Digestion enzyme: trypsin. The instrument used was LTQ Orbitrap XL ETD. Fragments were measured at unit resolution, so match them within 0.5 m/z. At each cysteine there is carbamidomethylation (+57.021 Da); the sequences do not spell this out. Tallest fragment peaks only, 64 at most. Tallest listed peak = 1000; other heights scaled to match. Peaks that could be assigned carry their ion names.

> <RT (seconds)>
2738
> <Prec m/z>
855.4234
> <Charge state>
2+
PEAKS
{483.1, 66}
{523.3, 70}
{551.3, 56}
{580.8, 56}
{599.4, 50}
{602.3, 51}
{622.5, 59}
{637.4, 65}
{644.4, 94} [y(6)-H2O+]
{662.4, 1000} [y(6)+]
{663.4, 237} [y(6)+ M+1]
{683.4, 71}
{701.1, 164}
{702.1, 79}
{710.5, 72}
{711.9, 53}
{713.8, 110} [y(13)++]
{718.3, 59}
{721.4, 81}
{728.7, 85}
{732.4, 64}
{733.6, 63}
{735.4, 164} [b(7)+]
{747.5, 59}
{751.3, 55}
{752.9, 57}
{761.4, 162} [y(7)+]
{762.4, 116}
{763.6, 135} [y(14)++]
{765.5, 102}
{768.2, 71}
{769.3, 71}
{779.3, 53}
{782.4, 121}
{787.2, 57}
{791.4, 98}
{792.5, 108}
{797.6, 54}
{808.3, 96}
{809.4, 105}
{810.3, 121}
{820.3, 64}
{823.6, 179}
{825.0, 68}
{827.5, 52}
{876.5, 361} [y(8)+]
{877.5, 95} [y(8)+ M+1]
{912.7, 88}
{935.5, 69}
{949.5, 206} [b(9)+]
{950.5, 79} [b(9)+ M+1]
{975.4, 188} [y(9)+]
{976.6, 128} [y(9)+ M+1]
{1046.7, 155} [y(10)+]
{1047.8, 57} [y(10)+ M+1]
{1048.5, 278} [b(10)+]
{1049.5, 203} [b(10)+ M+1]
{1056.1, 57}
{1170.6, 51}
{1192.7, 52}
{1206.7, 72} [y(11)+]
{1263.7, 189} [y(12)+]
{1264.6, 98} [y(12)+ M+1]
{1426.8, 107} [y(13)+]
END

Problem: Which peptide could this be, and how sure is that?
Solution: IAVYGCAVDVPSTETK
Confidence: near certain

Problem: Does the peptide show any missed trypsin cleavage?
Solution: There are none.

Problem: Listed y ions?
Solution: y6, y7, y8, y9, y10, y11, y12, y13 and y14.

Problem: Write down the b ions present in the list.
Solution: b7, b9 and b10.